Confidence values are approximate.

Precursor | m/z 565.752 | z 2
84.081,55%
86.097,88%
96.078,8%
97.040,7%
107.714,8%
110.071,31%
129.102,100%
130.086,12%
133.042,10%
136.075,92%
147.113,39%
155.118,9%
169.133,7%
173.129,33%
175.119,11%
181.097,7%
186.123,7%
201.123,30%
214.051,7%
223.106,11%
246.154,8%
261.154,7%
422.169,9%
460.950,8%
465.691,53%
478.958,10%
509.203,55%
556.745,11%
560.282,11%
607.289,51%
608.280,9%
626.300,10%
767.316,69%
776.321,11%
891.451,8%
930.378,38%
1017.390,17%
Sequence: LSYC(cam)GKC(cam)DK (very strong, 99%)
Molecular formula: C46H75N13O16S2; Backbone bonds with an ion: 6 of 8; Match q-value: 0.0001; Residues the ladder does not order: G5-K6, C7-D8
Marked peaks: y1-H2O = 129.102, Y immonium = 136.075, L/I immonium = 86.097, y6 = 767.316, y8^2 = 509.203, K-NH3 immonium = 84.081, y7^2 = 465.691, y5 = 607.289, y1 = 147.113, y7 = 930.378, a2 = 173.129, b2 = 201.123, y1-NH3 = 130.086, prec-H2O^2 = 556.745, C(cam) immonium = 133.042, y3 = 422.169, internal-GK = 186.123

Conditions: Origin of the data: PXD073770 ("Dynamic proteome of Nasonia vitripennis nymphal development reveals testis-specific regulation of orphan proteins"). Sample source (organism): Nasonia vitripennis. Tissues crushed in liquid nitrogen, lysed in PBS with 0.1% SDS and protease inhibitors; 15 µg short-run SDS-PAGE, single band in-gel reduced, alkylated, trypsin-digested; label-free nanoLC-MS/MS on Q Exactive HF. The proteins had been digested by trypsin. Instrument used: Q Exactive HF.